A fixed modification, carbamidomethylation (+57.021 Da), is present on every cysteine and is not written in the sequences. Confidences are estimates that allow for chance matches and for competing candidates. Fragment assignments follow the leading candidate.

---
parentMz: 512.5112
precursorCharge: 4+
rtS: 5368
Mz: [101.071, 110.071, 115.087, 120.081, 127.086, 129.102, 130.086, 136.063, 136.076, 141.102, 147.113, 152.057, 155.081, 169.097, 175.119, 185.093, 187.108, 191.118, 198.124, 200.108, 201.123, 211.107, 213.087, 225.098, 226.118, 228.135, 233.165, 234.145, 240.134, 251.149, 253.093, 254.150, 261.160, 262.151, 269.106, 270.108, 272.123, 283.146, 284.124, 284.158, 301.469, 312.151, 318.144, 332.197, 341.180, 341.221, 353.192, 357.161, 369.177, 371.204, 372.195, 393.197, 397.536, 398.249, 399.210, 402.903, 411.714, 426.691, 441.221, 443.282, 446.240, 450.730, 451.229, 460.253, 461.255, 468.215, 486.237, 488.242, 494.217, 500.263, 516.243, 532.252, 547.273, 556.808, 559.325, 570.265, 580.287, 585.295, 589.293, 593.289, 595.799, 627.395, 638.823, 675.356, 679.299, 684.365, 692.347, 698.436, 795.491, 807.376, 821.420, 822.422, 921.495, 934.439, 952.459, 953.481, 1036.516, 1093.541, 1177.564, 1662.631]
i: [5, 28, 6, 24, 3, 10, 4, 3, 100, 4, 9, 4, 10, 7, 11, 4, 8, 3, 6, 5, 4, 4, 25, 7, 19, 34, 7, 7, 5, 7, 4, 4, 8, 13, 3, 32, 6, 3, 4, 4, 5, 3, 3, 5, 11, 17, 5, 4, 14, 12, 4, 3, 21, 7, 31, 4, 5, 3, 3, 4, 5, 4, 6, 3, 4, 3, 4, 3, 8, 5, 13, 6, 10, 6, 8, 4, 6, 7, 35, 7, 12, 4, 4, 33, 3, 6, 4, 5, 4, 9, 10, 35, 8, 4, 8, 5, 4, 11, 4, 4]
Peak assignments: 147.113 -> y1 +K, 234.145 -> y2 +S, 371.204 -> y3 +H, 486.237 -> y4 +D, 585.295 -> y5 +V, 684.365 -> y6 +V, 821.420 -> y7 +H, 952.459 -> y8 +M, 1177.564 -> y10 +PQ, 589.293 -> y10^2, 393.197 -> y10^3, 638.823 -> y11^2 +V, 228.135 -> b2 +VQ, 341.221 -> b3 +I, 559.325 -> b5 +FA, 129.102 -> y1-18, 130.086 -> y1-17, 353.192 -> y3-18, 468.215 -> y4-18, 934.439 -> y8-18, 532.252 -> y9-17^2, 580.287 -> y10-18^2, 211.107 -> b2-17, 284.124 -> internal-APD, 332.197 -> internal-IFA, 357.161 -> internal-PQM, 451.229 -> internal-HVVD, 460.253 -> internal-QIFA, 494.217 -> internal-PQMH, 593.289 -> internal-PQMHV, 101.071 -> imm Q, 110.071 -> imm H, 120.081 -> imm F
Plausible peptides:
1) VQIFAPDVPQMHVVDHSK, probability 0.90
Modifications: none; Molecular formula: C92H143N25O26S; Error: -9.7 ppm; Share of listed intensity explained: 33%; Cleavages seen: 13 of 17; Neutral mass: 2046.016 Da

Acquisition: Sample species: Sus scrofa domesticus. The protein sample was treated with trypsin for digestion. MS/MS on Q Exactive HF, fragmentation by HCD.